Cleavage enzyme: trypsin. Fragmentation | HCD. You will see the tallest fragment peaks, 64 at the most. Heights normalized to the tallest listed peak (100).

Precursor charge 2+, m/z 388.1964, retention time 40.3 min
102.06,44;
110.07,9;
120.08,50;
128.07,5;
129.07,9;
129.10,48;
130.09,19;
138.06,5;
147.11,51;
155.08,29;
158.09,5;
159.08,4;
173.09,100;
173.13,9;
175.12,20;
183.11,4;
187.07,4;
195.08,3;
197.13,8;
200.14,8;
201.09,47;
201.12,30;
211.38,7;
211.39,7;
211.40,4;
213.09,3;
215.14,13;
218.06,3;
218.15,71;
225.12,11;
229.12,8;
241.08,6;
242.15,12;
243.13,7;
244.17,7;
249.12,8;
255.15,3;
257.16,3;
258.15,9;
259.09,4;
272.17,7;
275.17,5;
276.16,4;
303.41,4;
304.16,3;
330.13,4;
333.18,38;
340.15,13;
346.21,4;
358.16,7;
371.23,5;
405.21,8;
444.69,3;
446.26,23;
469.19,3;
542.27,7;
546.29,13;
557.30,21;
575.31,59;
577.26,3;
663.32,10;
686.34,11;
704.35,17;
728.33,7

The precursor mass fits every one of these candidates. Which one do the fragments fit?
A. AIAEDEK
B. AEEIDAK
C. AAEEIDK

The answer is B, AEEIDAK.

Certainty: almost certain
Fragment annotation: 102.06: imm E; 129.10: y1-H2O; 130.09: y1-NH3; 147.11: y1; 159.08: int. DA-CO; 173.09: a2; 187.07: int. DA; 200.14: y2-H2O; 201.09: b2; 201.12: y2-NH3; 215.14: int. EI-CO; 218.15: y2; 225.12: int. EI-H2O; 229.12: int. ID; 241.08: int. EE-H2O; 243.13: int. EI; 259.09: int. EE; 330.13: b3; 333.18: y3; 340.15: int. EID-H2O; 358.16: int. EID; 446.26: y4; 557.30: y5-H2O; 575.31: y5; 686.34: y6-H2O; 704.35: y6